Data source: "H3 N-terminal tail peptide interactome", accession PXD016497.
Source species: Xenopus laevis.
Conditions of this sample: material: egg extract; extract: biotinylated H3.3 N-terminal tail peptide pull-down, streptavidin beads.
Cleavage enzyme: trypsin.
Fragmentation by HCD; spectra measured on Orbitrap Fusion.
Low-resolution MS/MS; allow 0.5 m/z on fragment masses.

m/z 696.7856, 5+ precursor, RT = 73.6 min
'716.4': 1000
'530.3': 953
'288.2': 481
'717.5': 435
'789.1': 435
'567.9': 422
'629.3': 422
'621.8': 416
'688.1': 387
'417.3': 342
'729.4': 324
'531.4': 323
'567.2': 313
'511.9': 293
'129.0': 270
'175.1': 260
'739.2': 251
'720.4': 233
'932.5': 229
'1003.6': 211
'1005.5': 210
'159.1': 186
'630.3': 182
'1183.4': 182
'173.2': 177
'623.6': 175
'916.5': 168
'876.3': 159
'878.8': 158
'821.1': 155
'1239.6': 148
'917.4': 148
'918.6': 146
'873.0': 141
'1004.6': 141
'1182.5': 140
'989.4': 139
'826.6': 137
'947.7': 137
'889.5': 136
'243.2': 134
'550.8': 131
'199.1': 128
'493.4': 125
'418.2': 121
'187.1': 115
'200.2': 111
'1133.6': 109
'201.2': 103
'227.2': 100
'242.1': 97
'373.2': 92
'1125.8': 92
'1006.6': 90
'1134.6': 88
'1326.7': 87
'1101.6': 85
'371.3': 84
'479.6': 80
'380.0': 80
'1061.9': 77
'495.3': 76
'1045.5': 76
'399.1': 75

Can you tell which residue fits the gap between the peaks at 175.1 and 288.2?
Gap of 113.1 observed, consistent with residue mass 113.1 for leucine or isoleucine (L/I).

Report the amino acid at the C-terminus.
Arginine, R.

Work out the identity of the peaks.
y1	175.1
y2	288.2
y3	417.3
y4	530.3
y5	629.3
y6	716.4
y8	916.5
y9	1003.6
b2	242.1
b3	371.3
b6	720.4
b9	1005.5
b10	1133.6
b10++	567.2
b12++	688.1
b19++	1061.9
b20++	1125.8
b21++	1182.5
b21+++	789.1
b22++	1239.6
b22+++	826.6
y3-H2O	399.1
y19-NH3++	1045.5
y3 M+1	418.2
y4 M+1	531.4
y5 M+1	630.3
y6 M+1	717.5
y9 M+1	1004.6
b9 M+1	1006.6
b10 M+1	1134.6

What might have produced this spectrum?
LKELHVGNNQIQTLGPEHLQNLSSLSVLELR
Match probability: 0.99

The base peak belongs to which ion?
The signal at m/z 716.4 corresponds to y6, namely the last 6 residues (SVLELR), charge 1+.

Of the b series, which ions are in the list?
b2, b3, b6, b9, b10, b12, b19, b20, b21 and b22.

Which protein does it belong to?
Leucine-rich repeat-containing protein 40 (lrrc40, Q6GPJ5), residues 267 to 297.

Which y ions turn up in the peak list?
y1, y2, y3, y4, y5, y6, y8 and y9.